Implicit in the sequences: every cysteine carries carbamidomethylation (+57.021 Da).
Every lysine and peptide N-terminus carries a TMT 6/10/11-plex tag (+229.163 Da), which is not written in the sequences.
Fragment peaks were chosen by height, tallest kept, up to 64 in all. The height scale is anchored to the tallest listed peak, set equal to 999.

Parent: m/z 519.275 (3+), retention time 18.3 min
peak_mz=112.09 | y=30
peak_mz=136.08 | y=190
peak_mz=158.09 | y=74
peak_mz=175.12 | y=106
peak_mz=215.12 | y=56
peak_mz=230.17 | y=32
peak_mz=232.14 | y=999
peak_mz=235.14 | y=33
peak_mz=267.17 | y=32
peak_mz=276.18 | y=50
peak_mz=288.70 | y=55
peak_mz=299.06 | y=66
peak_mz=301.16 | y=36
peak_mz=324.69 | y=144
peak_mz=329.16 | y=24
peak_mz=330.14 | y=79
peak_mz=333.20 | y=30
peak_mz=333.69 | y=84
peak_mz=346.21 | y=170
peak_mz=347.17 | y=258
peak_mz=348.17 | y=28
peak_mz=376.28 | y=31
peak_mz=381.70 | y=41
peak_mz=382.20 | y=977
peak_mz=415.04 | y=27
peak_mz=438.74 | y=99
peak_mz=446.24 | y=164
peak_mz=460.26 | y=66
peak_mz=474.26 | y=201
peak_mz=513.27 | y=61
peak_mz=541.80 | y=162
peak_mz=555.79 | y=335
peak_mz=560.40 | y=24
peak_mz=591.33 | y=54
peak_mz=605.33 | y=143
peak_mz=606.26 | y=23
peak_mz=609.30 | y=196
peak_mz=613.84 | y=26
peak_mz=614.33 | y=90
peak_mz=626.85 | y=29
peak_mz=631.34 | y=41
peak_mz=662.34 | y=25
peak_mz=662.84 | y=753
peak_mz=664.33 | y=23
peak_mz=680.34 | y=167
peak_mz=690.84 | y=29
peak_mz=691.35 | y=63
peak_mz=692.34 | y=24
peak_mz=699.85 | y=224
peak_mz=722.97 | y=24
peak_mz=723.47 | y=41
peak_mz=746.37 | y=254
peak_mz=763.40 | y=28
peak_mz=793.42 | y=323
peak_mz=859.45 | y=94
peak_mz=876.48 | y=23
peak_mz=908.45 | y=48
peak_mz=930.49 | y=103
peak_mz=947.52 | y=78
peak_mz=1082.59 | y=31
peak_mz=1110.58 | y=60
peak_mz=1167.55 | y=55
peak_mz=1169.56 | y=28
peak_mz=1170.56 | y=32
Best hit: FRDDLAYVN[Deamidated]GR (confidence 0.99)
PTMs: deamidation on N9 | Formula: C66[13C]4H107N18[15N]O21 | Theoretical neutral mass: 1554.7993 Da | Matched intensity: 79% | Cleavages seen: 9 of 10 | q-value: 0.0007 | Source protein: Kelch repeat protein (CHLRE_03g192350v5, A8IWE8) | Neutral mass: 1554.803 Da
Peaks accounted for: 112.09 (R-NH3 immonium); 136.08 (Y immonium); 158.09 (y1-NH3); 175.12 (y1); 215.12 (y2-NH3); 230.17 (tag ion); 232.14 (y2); 267.17 (b2++); 324.69 (b3++); 329.16 (y3-H2O); 330.14 (y3-NH3); 347.17 (y3); 382.20 (b4++); 438.74 (b5++); 446.24 (y4); 474.26 (b6++); 513.27 (precursor-H2O+++); 555.79 (b7++); 605.33 (b8++); 609.30 (y5); 631.34 (b3-NH3); 662.84 (b9++); 680.34 (y6); 691.35 (b10++); 746.37 (b4-NH3); 763.40 (b4); 793.42 (y7); 859.45 (b5-NH3); 876.48 (b5); 908.45 (y8); 930.49 (b6-NH3); 947.52 (b6); 1082.59 (a7); 1110.58 (b7)

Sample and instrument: Species: Chlamydomonas reinhardtii. The study examines extracellular vesicles released by the green microalga Chlamydomonas reinhardtii at different growth stages and under nitrogen depletion. EV proteomes were compared across logarithmic growth, nitrogen depletion and plateau (stationary) stage cultures, each in triplicate. Cells grown in TAP or nitrogen-free TAP under continuous light at 25 °C; extracellular vesicles isolated from culture medium and proteins analysed by LC-MS/MS on an Orbitrap Fusion. The sample: material: extracellular vesicles from culture medium. The protease here was trypsin. Note that the data were acquired on Orbitrap Fusion with HCD fragmentation.